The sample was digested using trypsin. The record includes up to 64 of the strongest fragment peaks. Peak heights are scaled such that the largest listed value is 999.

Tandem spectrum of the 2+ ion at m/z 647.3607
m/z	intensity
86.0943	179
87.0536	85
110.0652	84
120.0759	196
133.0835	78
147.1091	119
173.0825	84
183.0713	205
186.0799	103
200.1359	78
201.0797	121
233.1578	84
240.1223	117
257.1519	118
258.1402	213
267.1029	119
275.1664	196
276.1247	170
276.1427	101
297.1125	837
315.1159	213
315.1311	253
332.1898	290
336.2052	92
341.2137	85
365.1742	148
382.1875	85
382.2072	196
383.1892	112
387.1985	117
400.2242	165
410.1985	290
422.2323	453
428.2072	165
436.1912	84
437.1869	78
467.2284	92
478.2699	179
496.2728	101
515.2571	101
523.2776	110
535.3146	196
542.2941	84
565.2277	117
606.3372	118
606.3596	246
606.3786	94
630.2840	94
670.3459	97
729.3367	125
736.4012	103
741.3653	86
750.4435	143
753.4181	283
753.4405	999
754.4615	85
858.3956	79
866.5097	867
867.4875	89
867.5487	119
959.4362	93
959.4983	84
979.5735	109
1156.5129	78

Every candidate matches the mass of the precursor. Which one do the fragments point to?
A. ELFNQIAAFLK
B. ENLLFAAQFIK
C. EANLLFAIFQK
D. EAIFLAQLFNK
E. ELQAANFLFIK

Candidate C. Compare the matched b and y ions: 0 for A, 2 for B, 8 for C, 0 for D and 0 for E.

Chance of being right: 99%
Annotation: Imm-L/I 86.0943; Imm-N 87.0536; y1 147.1091; b2-H2O 183.0713; y2-NH3 258.1402; y2 275.1664; b3-H2O 297.1125; b3 315.1311; internal NLL 341.2137; b4-H2O 410.1985; y3 422.2323; b4 428.2072; b5-H2O 523.2776; y4 535.3146; y5 606.3596; b6-H2O 670.3459; y6-NH3 736.4012; y6 753.4405; y7 866.5097; y8 979.5735